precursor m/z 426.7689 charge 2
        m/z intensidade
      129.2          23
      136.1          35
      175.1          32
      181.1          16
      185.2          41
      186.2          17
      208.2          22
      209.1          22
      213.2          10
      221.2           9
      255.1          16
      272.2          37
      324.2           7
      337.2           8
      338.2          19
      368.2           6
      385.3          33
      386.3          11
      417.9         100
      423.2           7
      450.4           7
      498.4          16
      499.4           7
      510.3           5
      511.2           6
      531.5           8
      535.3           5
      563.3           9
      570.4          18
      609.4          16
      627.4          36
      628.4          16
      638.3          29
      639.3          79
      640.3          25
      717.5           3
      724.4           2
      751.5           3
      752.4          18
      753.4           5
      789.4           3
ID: KPEIIPR - 98%
Modified residues: none
Elemental formula: C39H69N11O10
Matched intensity: 49%
Cleavages seen: 6 of 6
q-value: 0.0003
Protein: SH3 domain-containing protein 19 (Sh3d19, Q91X43)
Organism: Mus musculus
Order taken from the database: none
Fragment ions: 417.9 -> prec-18^2+ | 272.2 -> y2 | 627.4 -> y5 | 385.3 -> y3 | 175.1 -> y1 | 208.2 -> b2-18 | 338.2 -> b3-17 | 609.4 -> y5-18 | 255.1 -> y2-17 | 628.4 -> y5 M+1 | 498.4 -> y4 | 386.3 -> y3 M+1 | 563.3 -> b5-18 | 337.2 -> b3-18 | 450.4 -> b4-18 | 368.2 -> y3-17 | 724.4 -> y6

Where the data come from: Biological source: Mus musculus. The sample: strain: TX1072 female embryonic stem cell line or derived clone; material: embryonic stem cell nuclear extract; extract: anti-FLAG immunoprecipitation, on-bead digest. The proteins were cleaved with trypsin. The measurements used Orbitrap Fusion as the mass spectrometer and HCD for fragmentation. Fragments were measured at unit resolution, so match them within 0.5 m/z.